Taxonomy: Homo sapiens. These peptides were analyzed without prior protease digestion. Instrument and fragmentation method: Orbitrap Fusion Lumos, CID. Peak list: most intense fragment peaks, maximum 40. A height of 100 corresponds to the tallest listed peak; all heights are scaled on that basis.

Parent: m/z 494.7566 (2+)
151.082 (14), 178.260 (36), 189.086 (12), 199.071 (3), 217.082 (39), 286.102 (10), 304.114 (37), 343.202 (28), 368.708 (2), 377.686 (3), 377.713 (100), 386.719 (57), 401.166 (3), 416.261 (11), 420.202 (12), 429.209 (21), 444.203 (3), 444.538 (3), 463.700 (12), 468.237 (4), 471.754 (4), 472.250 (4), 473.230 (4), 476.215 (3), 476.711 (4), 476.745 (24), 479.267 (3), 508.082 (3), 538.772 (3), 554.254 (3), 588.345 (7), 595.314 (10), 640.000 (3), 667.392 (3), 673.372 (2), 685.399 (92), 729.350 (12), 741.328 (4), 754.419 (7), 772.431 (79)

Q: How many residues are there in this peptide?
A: Peptide length = 9 residues.

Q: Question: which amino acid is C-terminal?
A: It is leucine or isoleucine (L/I).

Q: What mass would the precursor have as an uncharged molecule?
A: 987.499 Da. Working: subtract the proton mass 1.00728 from the m/z, then multiply by 2.

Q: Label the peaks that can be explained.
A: y3 +RQI (416.261) | y5 +TA (588.345) | y6 +P (685.399) | y6^2 (343.202) | y7 +S (772.431) | y7^2 (386.719) | b2 +SE (217.082) | b3 +S (304.114) | b4 +P (401.166) | b7 +TAR (729.350) | b8^2 +Q (429.209) | y6-H2O (667.392) | y7-H2O (754.419) | y7-H2O^2 (377.713) | b2-H2O (199.071) | b3-H2O (286.102) | b8-H2O^2 (420.202) | a2 (189.086)

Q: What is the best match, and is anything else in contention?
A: SESPTARQI (prob. 0.99)

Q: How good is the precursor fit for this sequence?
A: From the calculated m/z, 494.7565, an error of +0.1 ppm follows.

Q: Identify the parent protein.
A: BCL-6 corepressor-like protein 1 (BCORL1, Q5H9F3), residues 1474 to 1482.

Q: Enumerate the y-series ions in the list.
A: y3, y5, y6 and y7.

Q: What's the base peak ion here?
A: Ion: y7-H2O^2. m/z: 377.713. Corresponds to the last 7 residues (SPTARQI), charge 2+ after loss of water.